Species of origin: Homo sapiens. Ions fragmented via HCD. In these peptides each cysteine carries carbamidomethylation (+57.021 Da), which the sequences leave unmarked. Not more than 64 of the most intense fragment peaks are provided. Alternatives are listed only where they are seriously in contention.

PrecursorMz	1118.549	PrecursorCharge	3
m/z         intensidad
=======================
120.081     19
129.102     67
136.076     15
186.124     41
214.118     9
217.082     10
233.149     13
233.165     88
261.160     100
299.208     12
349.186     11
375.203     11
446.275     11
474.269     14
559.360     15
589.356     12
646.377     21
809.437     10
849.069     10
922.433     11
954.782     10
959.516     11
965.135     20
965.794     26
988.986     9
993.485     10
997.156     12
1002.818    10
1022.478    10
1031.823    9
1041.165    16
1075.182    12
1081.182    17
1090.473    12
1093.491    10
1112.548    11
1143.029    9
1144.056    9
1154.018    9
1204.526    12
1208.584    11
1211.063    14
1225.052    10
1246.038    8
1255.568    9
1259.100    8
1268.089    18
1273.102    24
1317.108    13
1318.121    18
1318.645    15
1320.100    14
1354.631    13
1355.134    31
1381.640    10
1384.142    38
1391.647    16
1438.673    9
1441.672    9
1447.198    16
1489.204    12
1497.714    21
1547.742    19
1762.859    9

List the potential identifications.
LFVGGIKEDTEEHHLRDYFEEYGKIDTI
Chance of being right: 99%

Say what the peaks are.
- y2, 233.149
- y5, 589.356
- y6, 646.377
- y7, 809.437
- y20^2+, 1255.568
- y21^2+, 1320.100
- y22^2+, 1384.142
- y25^2+, 1497.714
- y26^3+, 1031.823
- b2, 261.160
- b5, 474.269
- b9, 959.516
- b12, 1318.645
- b17^2+, 988.986
- b19^2+, 1144.056
- b20^2+, 1208.584
- b21^2+, 1273.102
- b22^2+, 1354.631
- b24^2+, 1447.198
- y25-17^2+, 1489.204
- b13-17, 1438.673
- a2, 233.165
- a5, 446.275
- prec-18^3+, 1112.548
- internal-GK, 186.124
- internal-VGG, 214.118
- internal-DT, 217.082
- internal-GIK, 299.208
- internal-YGK, 349.186
- imm F, 120.081
- imm Y, 136.076
- b22^2+ isotope, 1355.134